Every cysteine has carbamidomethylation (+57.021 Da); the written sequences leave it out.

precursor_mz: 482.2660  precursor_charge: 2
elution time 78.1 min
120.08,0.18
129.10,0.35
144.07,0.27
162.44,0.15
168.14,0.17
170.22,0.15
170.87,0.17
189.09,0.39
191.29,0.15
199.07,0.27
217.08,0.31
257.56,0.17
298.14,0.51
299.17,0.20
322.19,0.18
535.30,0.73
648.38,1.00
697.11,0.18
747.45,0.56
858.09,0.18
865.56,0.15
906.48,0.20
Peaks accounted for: [(648.38, "y5"), (535.30, "y4"), (747.45, "y6"), (298.14, "b3-H2O"), (189.09, "a2"), (217.08, "b2"), (199.07, "b2-H2O"), (322.19, "y2"), (120.08, "immonium F")]
Possible peptides:
* DTVLNVFR	0.99
Modified residues: none
Formula: C43H70N12O13
Calculated mass: 962.5185 Da
Precursor error: -1.1 ppm
Share of listed intensity explained: 62%
Cleavages seen: 4 of 7
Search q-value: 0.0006
Protein: Mediator of RNA polymerase II transcription subunit 13 (LOC113508655, A0A7E5X4W7)
Location: 850-857
Species: Trichoplusia ni
Stretches of unproven order: D1-T2, N5-V6, F7-R8

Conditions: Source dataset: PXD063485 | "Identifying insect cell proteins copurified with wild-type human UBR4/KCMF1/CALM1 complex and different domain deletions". Origin (species): Trichoplusia ni. Conditions of this sample: strain: High Five cells; material: purified recombinant human UBR4/KCMF1/CALM1 complex with copurified insect proteins; extract: HisTrap affinity and size-exclusion purification. Proteolysis was carried out with Asp-N. MS instrument: Orbitrap Exploris 480 | fragmentation: HCD.